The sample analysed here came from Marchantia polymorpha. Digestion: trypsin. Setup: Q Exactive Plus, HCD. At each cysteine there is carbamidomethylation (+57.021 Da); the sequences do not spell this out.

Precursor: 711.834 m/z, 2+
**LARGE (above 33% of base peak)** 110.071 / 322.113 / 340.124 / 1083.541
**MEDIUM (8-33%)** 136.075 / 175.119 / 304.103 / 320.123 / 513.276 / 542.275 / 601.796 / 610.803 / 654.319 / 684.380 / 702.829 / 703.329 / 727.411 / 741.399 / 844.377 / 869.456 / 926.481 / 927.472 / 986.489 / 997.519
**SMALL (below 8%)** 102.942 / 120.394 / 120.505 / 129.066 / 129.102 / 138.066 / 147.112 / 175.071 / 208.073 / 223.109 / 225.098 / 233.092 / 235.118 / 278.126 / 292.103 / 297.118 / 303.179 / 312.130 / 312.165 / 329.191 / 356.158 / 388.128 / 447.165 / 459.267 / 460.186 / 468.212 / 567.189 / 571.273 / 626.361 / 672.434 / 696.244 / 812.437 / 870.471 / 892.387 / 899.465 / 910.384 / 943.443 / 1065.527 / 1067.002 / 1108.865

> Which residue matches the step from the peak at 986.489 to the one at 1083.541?
Spacing 97.052 -> proline (P), residue mass 97.053.

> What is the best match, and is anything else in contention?
DSHPSGDTLPSPGR
ID confidence: 0.99

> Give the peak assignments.
110.07: Imm-H
175.07: a2
175.12: y1
225.10: int. SH
235.12: int. HP
312.13: a3
312.17: y3-NH3
322.11: b3-H2O
329.19: y3
340.12: b3
513.28: y5
542.28: y11++
571.27: int. PSGDTL
601.80: y12-H2O++
610.80: y12++
626.36: y6
654.32: y13++
702.83: p-H2O++
703.33: p-H2O++ M+1
727.41: y7
899.47: y9
910.38: b9
986.49: y10
1065.53: y11-H2O
1083.54: y11

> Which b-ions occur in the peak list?
b3 and b9.

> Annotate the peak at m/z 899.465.
The peak at m/z 899.465 is the ion y9, which here means the last 9 residues (GDTLPSPGR), charge 1+.

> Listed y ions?
y1, y3, y5, y6, y7, y9, y10, y11, y12 and y13.

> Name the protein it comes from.
Eukaryotic translation initiation factor 4 gamma 2 (AXG93_2145s1300, A0A176VZX5), residues 1581 to 1594; the same sequence is also encoded elsewhere (other genes: 1).